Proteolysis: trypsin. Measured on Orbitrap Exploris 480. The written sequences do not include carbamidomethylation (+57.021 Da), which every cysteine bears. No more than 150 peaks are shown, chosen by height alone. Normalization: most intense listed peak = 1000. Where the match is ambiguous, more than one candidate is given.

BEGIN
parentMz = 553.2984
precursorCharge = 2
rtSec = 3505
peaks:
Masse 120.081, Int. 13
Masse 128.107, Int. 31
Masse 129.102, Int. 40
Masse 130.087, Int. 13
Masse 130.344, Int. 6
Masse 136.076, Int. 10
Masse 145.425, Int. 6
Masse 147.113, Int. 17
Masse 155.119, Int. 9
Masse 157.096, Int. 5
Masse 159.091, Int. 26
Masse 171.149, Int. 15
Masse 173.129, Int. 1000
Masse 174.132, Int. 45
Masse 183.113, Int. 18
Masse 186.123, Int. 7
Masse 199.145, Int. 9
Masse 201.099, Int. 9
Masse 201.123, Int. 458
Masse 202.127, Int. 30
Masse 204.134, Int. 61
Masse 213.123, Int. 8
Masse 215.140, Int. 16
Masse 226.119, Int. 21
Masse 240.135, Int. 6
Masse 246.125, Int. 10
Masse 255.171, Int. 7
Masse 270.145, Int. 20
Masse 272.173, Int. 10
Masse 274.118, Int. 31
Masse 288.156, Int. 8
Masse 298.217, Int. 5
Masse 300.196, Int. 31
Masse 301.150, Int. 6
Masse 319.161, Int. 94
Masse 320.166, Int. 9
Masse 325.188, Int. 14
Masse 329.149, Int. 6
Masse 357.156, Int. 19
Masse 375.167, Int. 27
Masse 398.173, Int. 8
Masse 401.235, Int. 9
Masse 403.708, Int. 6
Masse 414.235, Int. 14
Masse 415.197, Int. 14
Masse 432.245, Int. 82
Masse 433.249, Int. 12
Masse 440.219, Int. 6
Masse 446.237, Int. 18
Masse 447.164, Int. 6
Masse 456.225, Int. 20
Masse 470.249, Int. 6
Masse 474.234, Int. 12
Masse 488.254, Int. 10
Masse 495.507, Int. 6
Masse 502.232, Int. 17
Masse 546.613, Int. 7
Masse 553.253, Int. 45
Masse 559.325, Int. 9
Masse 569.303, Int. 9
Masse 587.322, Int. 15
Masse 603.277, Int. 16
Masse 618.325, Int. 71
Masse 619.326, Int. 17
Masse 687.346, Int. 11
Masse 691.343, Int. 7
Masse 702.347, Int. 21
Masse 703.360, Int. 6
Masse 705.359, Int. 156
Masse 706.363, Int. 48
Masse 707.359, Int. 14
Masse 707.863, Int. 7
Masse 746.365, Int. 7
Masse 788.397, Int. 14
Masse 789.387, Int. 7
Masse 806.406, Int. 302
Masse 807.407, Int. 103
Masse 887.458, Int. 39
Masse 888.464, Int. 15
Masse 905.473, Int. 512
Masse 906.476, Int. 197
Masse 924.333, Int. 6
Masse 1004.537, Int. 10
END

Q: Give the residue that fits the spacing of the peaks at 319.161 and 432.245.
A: Gap: 113.084 | Match: leucine or isoleucine (L/I) | Residue mass: 113.084

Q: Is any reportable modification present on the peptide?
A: No, none to report.

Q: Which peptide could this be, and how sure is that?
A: TVVTSWLDGK
Est. probability: 99%

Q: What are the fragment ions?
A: y1-H2O (129.102); y1-NH3 (130.087); y1 (147.113); Imm-W (159.091); VV-CO internal (171.149); a2 (173.129); a2 M+1 (174.132); b2-H2O (183.113); y2-H2O (186.123); VV internal (199.145); b2 (201.123); b2 M+1 (202.127); y2 (204.134); SW-CO internal (246.125); VTS-H2O internal (270.145); SW internal (274.118); VTS internal (288.156); b3 (300.196); y3-H2O (301.150); y3 (319.161); y3 M+1 (320.166); TSW-H2O internal (357.156); TSW internal (375.167); b4 (401.235); y7^2 (403.708); y4-H2O (414.235); WLD internal (415.197); y4 (432.245); y4 M+1 (433.249); VTSW internal (474.234); TSWL internal (488.254); SWLD internal (502.232); y5 (618.325); y5 M+1 (619.326); y6-H2O (687.346); y6 (705.359); y6 M+1 (706.363); y7-H2O (788.397); y7 (806.406); y7 M+1 (807.407); y8-H2O (887.458); y8-H2O M+1 (888.464); y8 (905.473); y8 M+1 (906.476); y9 (1004.537)

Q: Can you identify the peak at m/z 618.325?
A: m/z 618.325 is assigned as y5, that is, the last 5 residues (WLDGK), charge 1+.

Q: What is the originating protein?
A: Peptidyl-prolyl cis-trans isomerase (AO090120000215, Q2U6J1, Aspergillus oryzae), residues 121 to 130; the same sequence is also encoded elsewhere (other genes: 1).